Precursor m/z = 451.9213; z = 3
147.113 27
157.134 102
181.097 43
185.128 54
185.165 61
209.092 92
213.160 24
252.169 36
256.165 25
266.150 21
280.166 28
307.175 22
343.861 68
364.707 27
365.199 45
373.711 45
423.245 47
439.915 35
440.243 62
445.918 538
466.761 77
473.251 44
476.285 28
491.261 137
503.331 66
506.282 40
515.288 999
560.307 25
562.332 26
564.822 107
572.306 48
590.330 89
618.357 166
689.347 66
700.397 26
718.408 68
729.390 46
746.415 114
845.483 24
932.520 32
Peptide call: QPVPSVQDTVRK
ID confidence: 0.99
Mods: none; Chemical formula: C58H100N18O19; Matched intensity: 78%; Bond coverage: 8 of 11; Measured neutral mass: 1352.742 Da; Residues the ladder does not order: Q1-P2, T9-R11
Peak assignments: y9++ (515.288), precursor-H2O+++ (445.918), y5 (618.357), b5-H2O (491.261), y6 (746.415), y10++ (564.822), b2-NH3 (209.092), b6-H2O (590.330), y8++ (466.761), y9+++ (343.861), y4 (503.331), y7++ (423.245), y6-NH3 (729.390), y6-NH3++ (365.199), y6++ (373.711), y9-H2O++ (506.282), y4++ (252.169), y8 (932.520), y6-H2O++ (364.707), y1 (147.113), y7 (845.483), b3-H2O (307.175)

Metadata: Conditions of this sample: run type: standard. Fragmentation technique: HCD. Origin: chemical peptide synthesis.